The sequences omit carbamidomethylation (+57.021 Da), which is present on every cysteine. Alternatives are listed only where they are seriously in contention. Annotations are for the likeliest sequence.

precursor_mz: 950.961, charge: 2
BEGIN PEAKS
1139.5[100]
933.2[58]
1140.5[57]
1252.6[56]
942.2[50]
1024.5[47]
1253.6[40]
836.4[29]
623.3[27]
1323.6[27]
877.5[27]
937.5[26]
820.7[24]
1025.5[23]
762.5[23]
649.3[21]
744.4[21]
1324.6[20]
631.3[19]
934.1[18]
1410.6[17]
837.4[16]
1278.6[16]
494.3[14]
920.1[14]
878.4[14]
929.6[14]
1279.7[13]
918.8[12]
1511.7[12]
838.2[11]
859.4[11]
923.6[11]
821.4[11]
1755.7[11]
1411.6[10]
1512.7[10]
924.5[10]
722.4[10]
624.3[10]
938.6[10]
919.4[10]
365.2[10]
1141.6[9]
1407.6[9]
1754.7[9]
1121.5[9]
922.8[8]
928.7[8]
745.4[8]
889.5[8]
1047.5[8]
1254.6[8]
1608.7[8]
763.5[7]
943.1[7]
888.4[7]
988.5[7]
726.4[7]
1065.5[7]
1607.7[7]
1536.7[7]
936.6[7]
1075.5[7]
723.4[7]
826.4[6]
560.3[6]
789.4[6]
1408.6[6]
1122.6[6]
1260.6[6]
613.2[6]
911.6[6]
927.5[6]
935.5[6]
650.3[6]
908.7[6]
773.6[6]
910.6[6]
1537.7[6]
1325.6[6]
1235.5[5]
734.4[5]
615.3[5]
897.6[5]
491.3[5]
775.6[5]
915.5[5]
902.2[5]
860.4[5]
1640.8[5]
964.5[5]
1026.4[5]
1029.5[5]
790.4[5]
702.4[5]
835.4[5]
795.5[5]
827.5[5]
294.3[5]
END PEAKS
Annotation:
ion	m/z
y2	294.3
y3	365.2
b4	491.3
y4	494.3
b5-H2O	560.3
y5	623.3
y5 isotope	624.3
b6-H2O	631.3
b6	649.3
b6 isotope	650.3
y6	722.4
a7	734.4
b7-H2O	744.4
b7-H2O isotope	745.4
b7	762.5
b7 isotope	763.5
y7	836.4
y7 isotope	837.4
b8-H2O	859.4
b8-H2O isotope	860.4
b8	877.5
b8 isotope	878.4
y8-H2O	919.4
a9	936.6
y8	937.5
y8 isotope	938.6
p-H2O++	942.2
b9	964.5
y9	1024.5
y9 isotope	1025.5
b10-H2O	1047.5
b10	1065.5
y10-H2O	1121.5
y10	1139.5
y10 isotope	1140.5
y11-NH3	1235.5
y11	1252.6
y11 isotope	1253.6
b12-H2O	1260.6
b12	1278.6
b12 isotope	1279.7
y12	1323.6
y12 isotope	1324.6
b13	1407.6
b13 isotope	1408.6
y13	1410.6
y13 isotope	1411.6
y14	1511.7
y14 isotope	1512.7
b14	1536.7
b14 isotope	1537.7
b15	1607.7
b15 isotope	1608.7
y15	1640.8
b16	1754.7
b16 isotope	1755.7
Putative peptide: FIETSALDSTNVEEAFK
Estimated probability: 99%
Elemental formula: C84H129N19O31 | Calculated monoisotopic mass: 1899.9102 Da | Matched intensity: 71% | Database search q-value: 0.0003 | Cleavage: one end was not made by the enzyme

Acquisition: The instrument in this experiment was Orbitrap Fusion ETD; ions were fragmented by CID. MS2 resolution: low (0.5 m/z tolerance). Sample: chemically synthesised peptides.